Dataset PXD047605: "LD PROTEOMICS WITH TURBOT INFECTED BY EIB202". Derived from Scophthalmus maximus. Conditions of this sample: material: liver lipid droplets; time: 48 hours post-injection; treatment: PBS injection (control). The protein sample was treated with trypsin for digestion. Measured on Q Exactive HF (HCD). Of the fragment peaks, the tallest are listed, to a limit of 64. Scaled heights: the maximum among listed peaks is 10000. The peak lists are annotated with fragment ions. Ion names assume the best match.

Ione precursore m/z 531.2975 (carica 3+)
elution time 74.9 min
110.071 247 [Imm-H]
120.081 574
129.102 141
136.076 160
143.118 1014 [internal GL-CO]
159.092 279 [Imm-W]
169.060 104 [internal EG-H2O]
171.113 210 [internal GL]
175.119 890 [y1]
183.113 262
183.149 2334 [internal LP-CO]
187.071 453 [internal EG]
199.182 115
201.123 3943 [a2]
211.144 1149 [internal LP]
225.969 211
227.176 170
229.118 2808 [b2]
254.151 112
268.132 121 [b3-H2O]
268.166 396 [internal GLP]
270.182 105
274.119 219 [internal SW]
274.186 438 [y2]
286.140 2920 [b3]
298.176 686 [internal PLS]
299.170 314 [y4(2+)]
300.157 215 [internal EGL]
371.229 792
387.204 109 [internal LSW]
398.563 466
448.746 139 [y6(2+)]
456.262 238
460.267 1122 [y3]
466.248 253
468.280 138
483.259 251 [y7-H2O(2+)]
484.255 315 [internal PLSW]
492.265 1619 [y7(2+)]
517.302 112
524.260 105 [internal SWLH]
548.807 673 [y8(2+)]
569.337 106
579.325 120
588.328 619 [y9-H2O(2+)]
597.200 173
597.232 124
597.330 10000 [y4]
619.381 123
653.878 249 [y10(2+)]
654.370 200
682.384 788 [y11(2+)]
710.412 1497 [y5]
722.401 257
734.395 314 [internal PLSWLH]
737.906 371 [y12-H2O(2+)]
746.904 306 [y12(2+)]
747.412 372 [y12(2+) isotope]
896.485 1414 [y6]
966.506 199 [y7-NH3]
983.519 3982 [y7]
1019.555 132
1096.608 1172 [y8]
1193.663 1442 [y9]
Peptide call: VEGLPLSWLHWVR [0.99]
Mods: none; Formula: C77H114N20O17; Calculated monoisotopic mass: 1590.8671 Da; Precursor error: +2.3 ppm; Source protein: Immunoglobulin heavy variable 1-4 (A0A8D3AFR0); Taxon: Scophthalmus maximus; Residues whose order the peaks leave open: none